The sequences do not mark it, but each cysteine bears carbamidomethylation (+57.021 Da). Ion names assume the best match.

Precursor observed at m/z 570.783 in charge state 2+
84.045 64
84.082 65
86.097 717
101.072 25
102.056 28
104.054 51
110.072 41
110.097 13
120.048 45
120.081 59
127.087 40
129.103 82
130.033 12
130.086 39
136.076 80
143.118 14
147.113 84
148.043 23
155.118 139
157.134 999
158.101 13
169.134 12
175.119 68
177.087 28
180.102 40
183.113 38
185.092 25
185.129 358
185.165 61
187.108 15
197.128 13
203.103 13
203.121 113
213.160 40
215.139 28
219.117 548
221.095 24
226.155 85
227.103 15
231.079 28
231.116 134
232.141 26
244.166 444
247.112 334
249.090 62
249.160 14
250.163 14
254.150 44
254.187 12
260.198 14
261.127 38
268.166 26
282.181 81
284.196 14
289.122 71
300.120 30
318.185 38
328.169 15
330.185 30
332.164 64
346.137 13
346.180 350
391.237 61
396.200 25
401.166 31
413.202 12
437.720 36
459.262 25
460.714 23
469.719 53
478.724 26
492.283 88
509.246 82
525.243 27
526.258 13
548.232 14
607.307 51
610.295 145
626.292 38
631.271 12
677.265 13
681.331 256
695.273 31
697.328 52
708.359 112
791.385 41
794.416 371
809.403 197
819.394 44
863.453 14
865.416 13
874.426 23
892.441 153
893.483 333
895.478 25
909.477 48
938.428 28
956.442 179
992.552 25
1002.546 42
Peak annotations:
ion	m/z
y1 +K	147.113
y2 +P	244.166
y3 +F	391.237
y4 +T	492.283
y5 +D	607.307
y6 +T	708.359
y7 +T	809.403
y8 +M[Oxidation]	956.442
y8++	478.724
b2 +AI	185.129
b3 +M[Oxidation]	332.164
y1-H2O	129.103
y1-NH3	130.086
y2-H2O	226.155
y7-H2O++	396.200
y8-CH4SO	892.441
y8-H2O	938.428
y8-H2O++	469.719
y9-H2O++	526.258
b3-CH4SO	268.166
b6-H2O	631.271
a2	157.134
internal-TT-H2O	185.092
internal-TT	203.103
internal-M[Oxidation]T-CO	221.095
internal-M[Oxidation]T-H2O	231.079
internal-M[Oxidation]T	249.090
internal-IM[Oxidation]	261.127
internal-TFP-H2O	328.169
internal-TFP	346.180
imm(K-NH3)	84.082
imm(L/I)	86.097
imm(M)	104.054
imm(F)	120.081
Peptide call: AIM[Oxidation]TTDTFPK, 99%
Modified residues: oxidation on M3 | Theoretical neutral mass: 1139.5533 Da | Matched intensity: 52% | Cleavages seen: 8 of 9 | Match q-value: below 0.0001 | Protein match: Arginine biosynthesis bifunctional protein ArgJ (argJ, A1B590) | Protein positions: 210-219 | Taxon: Paracoccus denitrificans | Order not shown by the fragments: A1-I2

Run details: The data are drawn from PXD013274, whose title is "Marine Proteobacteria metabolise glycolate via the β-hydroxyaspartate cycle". Organism of origin: Paracoccus denitrificans PD1222. Sample details: strain: PD1222; material: cells; time: mid-exponential phase; extract: SDS lysate, tryptic peptides (SP3). The proteins were cleaved with trypsin. Note that the instrument was Q Exactive.